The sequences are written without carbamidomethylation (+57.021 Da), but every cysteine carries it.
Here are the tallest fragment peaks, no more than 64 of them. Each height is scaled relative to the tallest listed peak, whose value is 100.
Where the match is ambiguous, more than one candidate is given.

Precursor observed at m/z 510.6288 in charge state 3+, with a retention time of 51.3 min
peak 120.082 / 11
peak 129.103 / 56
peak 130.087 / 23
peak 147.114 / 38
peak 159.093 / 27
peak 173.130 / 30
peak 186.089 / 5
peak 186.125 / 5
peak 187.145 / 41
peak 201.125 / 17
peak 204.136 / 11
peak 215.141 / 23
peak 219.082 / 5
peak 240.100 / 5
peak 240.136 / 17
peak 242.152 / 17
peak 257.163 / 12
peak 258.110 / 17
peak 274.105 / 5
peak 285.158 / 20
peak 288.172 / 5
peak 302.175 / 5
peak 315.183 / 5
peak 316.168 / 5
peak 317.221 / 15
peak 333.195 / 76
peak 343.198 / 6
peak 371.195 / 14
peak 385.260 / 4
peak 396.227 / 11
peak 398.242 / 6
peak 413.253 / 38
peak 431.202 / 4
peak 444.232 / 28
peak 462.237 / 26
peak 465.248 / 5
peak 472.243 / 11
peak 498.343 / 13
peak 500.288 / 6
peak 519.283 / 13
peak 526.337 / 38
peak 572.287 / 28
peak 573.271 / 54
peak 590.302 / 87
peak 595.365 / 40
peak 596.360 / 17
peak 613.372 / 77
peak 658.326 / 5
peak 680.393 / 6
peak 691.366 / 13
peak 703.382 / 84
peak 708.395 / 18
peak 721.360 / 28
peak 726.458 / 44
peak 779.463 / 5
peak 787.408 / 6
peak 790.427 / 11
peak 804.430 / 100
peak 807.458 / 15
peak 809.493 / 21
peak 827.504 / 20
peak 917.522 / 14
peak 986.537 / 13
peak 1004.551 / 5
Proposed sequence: KQGVISLTLQEWK 99%
Modifications: none; Theoretical neutral mass: 1528.8613 Da; Precursor mass error: +2.1 ppm; From protein: EP300-interacting inhibitor of differentiation 3 (EID3, Q8N140); Observed mass: 1528.865 Da; Stretches of unproven order: K1-Q2, G3-V4
Labelled peaks:
peak 120.082 / 11 (?)
peak 129.103 / 56 (y1-H2O)
peak 130.087 / 23 (y1-NH3)
peak 147.114 / 38 (y1)
peak 159.093 / 27 (immonium W)
peak 173.130 / 30 (int IS-CO)
peak 186.089 / 5 (int QG)
peak 186.125 / 5 (?)
peak 187.145 / 41 (int LT-CO)
peak 201.125 / 17 (int IS)
peak 204.136 / 11 (?)
peak 215.141 / 23 (int LT)
peak 219.082 / 5 (?)
peak 240.100 / 5 (int QE-H2O)
peak 240.136 / 17 (b2-NH3)
peak 242.152 / 17 (int LQ)
peak 257.163 / 12 (b2)
peak 258.110 / 17 (int QE)
peak 274.105 / 5 (?)
peak 285.158 / 20 (int QGV)
peak 288.172 / 5 (?)
peak 302.175 / 5 (int SLT)
peak 315.183 / 5 (y2-H2O)
peak 316.168 / 5 (y2-NH3)
peak 317.221 / 15 (?)
peak 333.195 / 76 (y2)
peak 343.198 / 6 (int TLQ)
peak 371.195 / 14 (int LQE)
peak 385.260 / 4 (a4)
peak 396.227 / 11 (b4-NH3)
peak 398.242 / 6 (int QGVI)
peak 413.253 / 38 (b4)
peak 431.202 / 4 (?)
peak 444.232 / 28 (y3-H2O)
peak 462.237 / 26 (y3)
peak 465.248 / 5 (?)
peak 472.243 / 11 (int TLQE)
peak 498.343 / 13 (a5)
peak 500.288 / 6 (?)
peak 519.283 / 13 (?)
peak 526.337 / 38 (b5)
peak 572.287 / 28 (y4-H2O)
peak 573.271 / 54 (y4-NH3)
peak 590.302 / 87 (y4)
peak 595.365 / 40 (b6-H2O)
peak 596.360 / 17 (?)
peak 613.372 / 77 (b6)
peak 658.326 / 5 (?)
peak 680.393 / 6 (?)
peak 691.366 / 13 (?)
peak 703.382 / 84 (y5)
peak 708.395 / 18 (?)
peak 721.360 / 28 (?)
peak 726.458 / 44 (b7)
peak 779.463 / 5 (?)
peak 787.408 / 6 (y6-NH3)
peak 790.427 / 11 (?)
peak 804.430 / 100 (y6)
peak 807.458 / 15 (?)
peak 809.493 / 21 (b8-H2O)
peak 827.504 / 20 (b8)
peak 917.522 / 14 (y7)
peak 986.537 / 13 (y8-H2O)
peak 1004.551 / 5 (y8)

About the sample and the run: Source species: Homo sapiens. Digestion: trypsin. Fragment ions were generated by HCD.